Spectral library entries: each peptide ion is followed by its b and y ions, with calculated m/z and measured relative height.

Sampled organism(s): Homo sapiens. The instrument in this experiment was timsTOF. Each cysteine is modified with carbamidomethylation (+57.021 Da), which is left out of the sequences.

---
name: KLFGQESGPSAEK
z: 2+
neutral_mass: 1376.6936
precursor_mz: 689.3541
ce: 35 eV
MZ: [276.155,389.255,446.276,531.277,588.299,675.331,703.377,804.373,847.431,989.453,1031.516,1102.553,1136.522,1231.595]
y: [645,545,999,699,363,936,509,872,272,908,554,563,263,372]
annotation: ["y2","b3","b4","y5","y6","y7","b6","y8","b8","y10","b10","b11","y11","b12"]

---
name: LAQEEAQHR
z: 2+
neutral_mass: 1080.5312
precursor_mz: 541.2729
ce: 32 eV
MZ: [312.178,440.236,442.230,511.274,571.272,640.316,642.309,769.359,770.368,897.417,907.427,968.454]
y: [261,682,279,664,279,999,240,978,150,575,116,360]
annotation: ["y2","y3","b4","y4","b5","y5","b6","y6","b7","y7","b8","y8"]

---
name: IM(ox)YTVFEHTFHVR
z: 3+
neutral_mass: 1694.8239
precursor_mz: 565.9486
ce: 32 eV
MZ: [261.127,398.714,411.246,536.770,558.315,624.306,636.828,659.362,718.359,761.363,791.877,796.421,925.464,1072.532,1171.601,1272.648]
y: [246,328,600,999,273,557,639,524,317,502,579,748,590,55,169,218]
annotation: ["b2","y6^2+","y3","y8^2+","y4","b5","y10^2+","y5","y11^2+","b12^2+","y12^2+","y6","y7","y8","y9","y10"]

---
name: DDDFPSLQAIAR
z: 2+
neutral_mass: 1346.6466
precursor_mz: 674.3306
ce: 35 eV
MZ: [346.088,359.240,430.277,493.157,558.336,671.420,677.241,758.452,855.505,989.421,1002.573,1102.505,1117.600]
y: [430,336,391,282,455,331,198,356,999,45,198,351,302]
annotation: ["b3","y3","y4","b4","y5","y6","b6","y7","y8","b9","y9","b10","y10"]